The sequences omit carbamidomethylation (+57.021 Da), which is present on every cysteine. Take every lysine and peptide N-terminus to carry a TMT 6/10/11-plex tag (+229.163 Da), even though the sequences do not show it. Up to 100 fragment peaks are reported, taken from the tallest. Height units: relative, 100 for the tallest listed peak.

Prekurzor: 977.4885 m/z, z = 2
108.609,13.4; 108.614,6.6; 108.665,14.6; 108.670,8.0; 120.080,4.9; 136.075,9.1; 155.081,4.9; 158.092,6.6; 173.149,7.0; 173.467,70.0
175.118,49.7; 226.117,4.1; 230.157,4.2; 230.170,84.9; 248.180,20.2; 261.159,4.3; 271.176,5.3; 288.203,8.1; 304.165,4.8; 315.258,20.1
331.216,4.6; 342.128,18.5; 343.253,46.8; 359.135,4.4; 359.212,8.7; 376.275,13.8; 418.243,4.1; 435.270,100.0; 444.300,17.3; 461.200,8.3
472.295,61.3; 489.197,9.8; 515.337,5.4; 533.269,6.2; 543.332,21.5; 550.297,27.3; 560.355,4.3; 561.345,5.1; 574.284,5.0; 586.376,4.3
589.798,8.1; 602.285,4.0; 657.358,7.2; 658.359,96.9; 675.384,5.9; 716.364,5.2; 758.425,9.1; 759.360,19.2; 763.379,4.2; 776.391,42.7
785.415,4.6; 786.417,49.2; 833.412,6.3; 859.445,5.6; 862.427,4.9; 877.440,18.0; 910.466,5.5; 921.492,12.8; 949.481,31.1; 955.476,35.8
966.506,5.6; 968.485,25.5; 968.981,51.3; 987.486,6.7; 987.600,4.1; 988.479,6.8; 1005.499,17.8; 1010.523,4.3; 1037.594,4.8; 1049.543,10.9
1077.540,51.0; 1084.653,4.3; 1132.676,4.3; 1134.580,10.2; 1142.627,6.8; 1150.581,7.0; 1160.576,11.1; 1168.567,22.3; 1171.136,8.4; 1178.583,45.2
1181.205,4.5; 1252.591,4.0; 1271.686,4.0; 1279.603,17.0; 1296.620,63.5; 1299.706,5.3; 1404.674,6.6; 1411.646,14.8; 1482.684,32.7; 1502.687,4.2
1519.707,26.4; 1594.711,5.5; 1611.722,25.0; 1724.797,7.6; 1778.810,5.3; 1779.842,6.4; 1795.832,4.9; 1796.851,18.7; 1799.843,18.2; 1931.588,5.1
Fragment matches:
175.118	y1
288.203	y2
435.270	y3
550.297	y4
776.391	y6
877.440	y7
1005.499	y8
1168.567	y9
1296.620	y10
1411.646	y11
1482.684	y12
1611.722	y13
343.253	b1
472.295	b2
543.332	b3
658.359	b4
786.417	b5
949.481	b6
1077.540	b7
1178.583	b8
1404.674	b10
1519.707	b11
158.092	y1-NH3
271.176	y2-NH3
418.243	y3-NH3
533.269	y4-NH3
759.360	y6-NH3
987.486	y8-H2O
988.479	y8-NH3
1279.603	y10-NH3
1594.711	y13-NH3
1160.576	b8-H2O
1502.687	b11-NH3
315.258	a1
444.300	a2
515.337	a3
758.425	a5
921.492	a6
1049.543	a7
968.485	precursor-H2O²⁺
968.981	precursor-NH3²⁺
261.159	FI internal
342.128	PED internal
489.197	PEDF internal
602.285	PEDFI internal
120.080	immonium F
136.075	immonium Y
230.170	intact tag
Top hit: LEADQYQTPEDFIR [0.99]
Modified residues: only the fixed ones
Molecular formula: C84[13C]4H133N20[15N]O29
Calculated mass: 1952.9683 Da
Precursor mass error: -3.0 ppm
Share of listed intensity explained: 73%
Bonds covered: 12 of 13
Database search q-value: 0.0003
From protein: histone acetyltransferase (CTHT_0056600, G0SCB2)
Protein positions: 346-359
Organism: Chaetomium thermophilum
Order not fixed by the main ion series: P9-E10

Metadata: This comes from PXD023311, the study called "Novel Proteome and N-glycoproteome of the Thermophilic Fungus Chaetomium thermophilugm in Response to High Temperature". Species sampled: Thermochaetoides thermophila. Sample conditions: strain: CGMCC 3.17990; material: mycelium; medium: CCM medium; time: 3 days growth; temperature: 30, 50 and 55 °C mixed in one TMT set; fraction: 6. Protein cleavage by trypsin. Fragmentation: HCD; instrument: Q Exactive Plus.